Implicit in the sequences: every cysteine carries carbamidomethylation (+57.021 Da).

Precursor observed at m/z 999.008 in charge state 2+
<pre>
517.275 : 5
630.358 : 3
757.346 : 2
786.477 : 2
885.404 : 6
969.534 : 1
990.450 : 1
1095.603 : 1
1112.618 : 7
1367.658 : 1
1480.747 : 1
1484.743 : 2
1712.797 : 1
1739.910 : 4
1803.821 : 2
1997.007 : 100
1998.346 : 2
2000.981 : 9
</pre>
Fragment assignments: 517.275 -> y5; 630.358 -> y6; 1112.618 -> y11; 1484.743 -> y15; 1739.910 -> y18; 757.346 -> b7; 885.404 -> b9; 1367.658 -> b14; 1480.747 -> b15; 1095.603 -> y11-NH3; 1997.007 -> prec
Possible sequences:
#1 EQVGVEDGAPTQGVLPASSR: high, 90%
Calculated monoisotopic mass: 1995.9861 Da
Explained intensity: 88%
Backbone bonds with an ion: 6 of 19
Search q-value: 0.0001
Precursor neutral mass: 1996.001 Da
Residues the ladder does not order: E1-Q2, V3-V5, E6-D7, G8-A9, P10-V14, P16-R20

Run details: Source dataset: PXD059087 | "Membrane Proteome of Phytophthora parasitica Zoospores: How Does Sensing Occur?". The sample was sourced from Phytophthora nicotianae. Proteins were cut into peptides with trypsin. Recorded on timsTOF Pro.